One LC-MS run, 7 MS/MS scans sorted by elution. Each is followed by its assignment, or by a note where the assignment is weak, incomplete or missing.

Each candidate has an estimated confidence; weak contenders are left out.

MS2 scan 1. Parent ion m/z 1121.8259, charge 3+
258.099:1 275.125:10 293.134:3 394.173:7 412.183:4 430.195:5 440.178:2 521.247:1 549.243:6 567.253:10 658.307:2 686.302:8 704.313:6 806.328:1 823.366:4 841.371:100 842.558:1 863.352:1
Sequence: not identified
Measured neutral mass: 3362.456 Da

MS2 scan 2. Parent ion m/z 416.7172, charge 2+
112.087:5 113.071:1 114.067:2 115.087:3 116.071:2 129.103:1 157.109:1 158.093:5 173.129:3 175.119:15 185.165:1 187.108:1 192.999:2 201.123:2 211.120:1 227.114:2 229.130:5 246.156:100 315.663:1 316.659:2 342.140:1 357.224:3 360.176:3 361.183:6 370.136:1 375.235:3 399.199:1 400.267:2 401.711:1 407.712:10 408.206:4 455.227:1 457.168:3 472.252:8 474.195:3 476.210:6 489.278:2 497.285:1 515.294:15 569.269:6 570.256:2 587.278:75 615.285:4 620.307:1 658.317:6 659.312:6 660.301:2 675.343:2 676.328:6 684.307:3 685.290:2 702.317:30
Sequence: RSLDDAR, very strong, 98%
Measured neutral mass: 831.420 Da
Peak annotations: 246.156 is y2; 587.278 is b5; 175.119 is y1; 407.712 is prec-H2O++; 472.252 is b4; 676.328 is y6; 361.183 is y3; 569.269 is b5-H2O; 476.210 is y4; 658.317 is b6; 158.093 is y1-NH3; 112.087 is imm(R-NH3); 229.130 is y2-NH3; 408.206 is prec-NH3++; 357.224 is b3; 173.129 is int. SL-CO; 201.123 is int. SL; 570.256 is b5-NH3; 227.114 is b2-NH3; 455.227 is b4-NH3; 157.109 is y1-H2O

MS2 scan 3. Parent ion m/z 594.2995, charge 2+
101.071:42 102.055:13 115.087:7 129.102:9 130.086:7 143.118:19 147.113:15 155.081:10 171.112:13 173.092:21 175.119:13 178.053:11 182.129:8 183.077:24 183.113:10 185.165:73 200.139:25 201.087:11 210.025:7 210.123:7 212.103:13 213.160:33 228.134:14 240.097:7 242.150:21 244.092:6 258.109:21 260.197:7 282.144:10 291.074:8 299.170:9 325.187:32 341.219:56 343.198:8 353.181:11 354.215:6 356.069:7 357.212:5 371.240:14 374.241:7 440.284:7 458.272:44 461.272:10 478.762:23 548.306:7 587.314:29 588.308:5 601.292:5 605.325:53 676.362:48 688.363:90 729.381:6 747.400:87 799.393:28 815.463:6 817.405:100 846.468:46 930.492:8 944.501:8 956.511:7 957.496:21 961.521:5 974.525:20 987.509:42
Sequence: EAGLETESPVR, very strong, 99%
From protein: Peptidyl-prolyl cis-trans isomerase FKBP11 (FKBP11, Q9NYL4) | Organism: Homo sapiens | Measured neutral mass: 1186.584 Da
Peak annotations: 817.405 is y7; 688.363 is y6; 458.272 is y4; 987.509 is y9; 587.314 is y5; 799.393 is y7-H2O; 183.077 is b2-H2O; 173.092 is a2; 242.150 is int. AGL; 258.109 is b3; 371.240 is y3; 175.119 is y1; 102.055 is a1; 353.181 is b4-H2O; 201.087 is b2; 930.492 is y8; 240.097 is b3-H2O; 354.215 is y3-NH3

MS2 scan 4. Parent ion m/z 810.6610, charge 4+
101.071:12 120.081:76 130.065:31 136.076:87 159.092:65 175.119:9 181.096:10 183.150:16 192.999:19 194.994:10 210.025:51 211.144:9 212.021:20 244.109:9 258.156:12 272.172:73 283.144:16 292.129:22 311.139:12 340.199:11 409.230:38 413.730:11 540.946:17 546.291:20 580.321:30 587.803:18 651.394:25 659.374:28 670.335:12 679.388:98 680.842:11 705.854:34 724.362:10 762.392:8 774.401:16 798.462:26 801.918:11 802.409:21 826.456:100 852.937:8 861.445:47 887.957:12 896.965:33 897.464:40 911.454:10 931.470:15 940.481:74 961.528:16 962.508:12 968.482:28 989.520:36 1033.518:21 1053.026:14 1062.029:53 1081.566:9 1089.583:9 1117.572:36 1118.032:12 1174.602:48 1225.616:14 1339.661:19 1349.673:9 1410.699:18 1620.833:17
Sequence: GLPGTPGTDGPKGASGPAGPPGAQGPPGLQGM[Oxidation]PGER at M+3, very weak, 35%
Measured neutral mass: 3238.615 Da (M+3 peak)
Peak annotations: 940.481 is b23-H2O++; 1117.572 is b13-H2O; 705.854 is y14++; 580.321 is b7; 1033.518 is b25-NH3++; 1339.661 is y13; 1410.699 is y14; 670.335 is y13++; 101.071 is imm(Q); 181.096 is y3++; 175.119 is y1

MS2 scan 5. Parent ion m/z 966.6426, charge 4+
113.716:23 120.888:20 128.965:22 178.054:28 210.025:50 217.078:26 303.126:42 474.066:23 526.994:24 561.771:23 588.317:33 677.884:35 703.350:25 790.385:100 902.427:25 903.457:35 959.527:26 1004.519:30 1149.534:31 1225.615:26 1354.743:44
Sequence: TVAQQHDEDGIEEEDDDDDEIDDDDTISDWNLR at M+1, weak, 60%
Measured neutral mass: 3862.541 Da (M+1 peak)
Peak annotations: 790.385 is y6; 903.457 is y7; 588.317 is y4; 1004.519 is y8; 703.350 is y5

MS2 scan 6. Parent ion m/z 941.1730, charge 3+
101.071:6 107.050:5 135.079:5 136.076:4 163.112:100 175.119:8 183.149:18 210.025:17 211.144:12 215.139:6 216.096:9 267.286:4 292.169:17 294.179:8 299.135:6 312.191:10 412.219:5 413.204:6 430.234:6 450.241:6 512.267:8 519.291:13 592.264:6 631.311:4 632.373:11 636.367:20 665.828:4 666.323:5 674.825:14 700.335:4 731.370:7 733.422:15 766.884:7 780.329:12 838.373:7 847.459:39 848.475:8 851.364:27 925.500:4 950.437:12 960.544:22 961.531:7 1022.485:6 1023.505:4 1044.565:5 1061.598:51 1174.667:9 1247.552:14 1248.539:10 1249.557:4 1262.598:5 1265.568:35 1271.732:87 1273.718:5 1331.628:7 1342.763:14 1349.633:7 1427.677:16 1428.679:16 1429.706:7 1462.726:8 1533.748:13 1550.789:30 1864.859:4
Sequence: QSTLVIAEHANDSLAPITLNTITAATR, strong, 90%
From protein: Electron transfer flavoprotein subunit alpha, mitochondrial (ETFA, P13804) | Organism: Homo sapiens | Measured neutral mass: 2820.497 Da
Peak annotations: 1271.732 is y12; 1061.598 is y10; 847.459 is y8; 1550.789 is b15; 960.544 is y9; 636.367 is y12++; 183.149 is int. PI-CO; 733.422 is y7; 1342.763 is y13; 674.825 is b13-H2O++; 519.291 is y5; 1533.748 is b15-NH3; 211.144 is int. PI; 632.373 is y6; 312.191 is int. PIT; 1174.667 is y11; 216.096 is b2; 175.119 is y1; 294.179 is int. PIT-H2O; 1462.726 is b14-NH3; 512.267 is b5-NH3; 731.370 is b14-H2O++; 766.884 is b15-H2O++; 1349.633 is b13-NH3; 215.139 is int. TL; 299.135 is b3-H2O; 430.234 is b4; 101.071 is a1; 413.204 is b4-NH3; 1262.598 is b12-NH3; 1044.565 is y10-NH3; 412.219 is b4-H2O; 631.311 is b12-H2O++

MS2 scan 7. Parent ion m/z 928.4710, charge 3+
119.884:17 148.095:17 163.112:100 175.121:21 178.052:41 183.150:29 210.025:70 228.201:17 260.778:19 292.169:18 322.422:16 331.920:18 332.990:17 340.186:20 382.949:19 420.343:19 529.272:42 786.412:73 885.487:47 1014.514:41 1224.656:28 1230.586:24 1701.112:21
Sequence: GPVPSTSGISSEMLASGPIEVGSLPAGER at M+1, strong, 90%
From protein: Ubiquitin carboxyl-terminal hydrolase 19 (USP19, O94966) | Organism: Homo sapiens | Measured neutral mass: 2782.391 Da (M+1 peak)
Peak annotations: 786.412 is y8; 885.487 is y9; 529.272 is y5; 1014.514 is y10; 1224.656 is y12; 1230.586 is b13; 175.121 is y1; 340.186 is int. PIE

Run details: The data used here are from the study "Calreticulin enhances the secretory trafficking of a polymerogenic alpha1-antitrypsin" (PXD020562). The sample is from Homo sapiens. The sample: strain: Huh7.5; material: hepatoma cells; treatment: transfected with eYFP-ATZ; extract: GFP-Trap pull-down of eYFP-ATZ. The digesting enzyme was trypsin. Which fragmentation method? HCD.